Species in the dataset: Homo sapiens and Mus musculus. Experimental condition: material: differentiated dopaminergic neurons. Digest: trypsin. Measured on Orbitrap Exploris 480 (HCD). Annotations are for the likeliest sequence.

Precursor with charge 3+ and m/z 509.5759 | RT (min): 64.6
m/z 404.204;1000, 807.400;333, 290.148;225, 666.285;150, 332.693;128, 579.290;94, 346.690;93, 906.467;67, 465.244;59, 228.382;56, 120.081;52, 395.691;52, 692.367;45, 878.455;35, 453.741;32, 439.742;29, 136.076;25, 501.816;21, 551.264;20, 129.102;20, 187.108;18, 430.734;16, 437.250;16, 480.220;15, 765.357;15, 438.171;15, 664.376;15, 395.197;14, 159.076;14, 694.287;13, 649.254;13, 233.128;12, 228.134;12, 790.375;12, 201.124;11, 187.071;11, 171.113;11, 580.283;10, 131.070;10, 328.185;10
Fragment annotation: 404.20 -> y6 2+; 807.40 -> y6; 290.15 -> y2; 906.47 -> y7; 395.69 -> y6-NH3 2+; 453.74 -> y7 2+; 136.08 -> imm Y; 395.20 -> y6-H2O 2+; 228.13 -> b2; 790.38 -> y6-NH3
Plausible peptides:
#1 VQYDDVPEYKDR (confidence 70%)
#2 another sequence or form (confidence 30%)
Observed mass: 1525.706 Da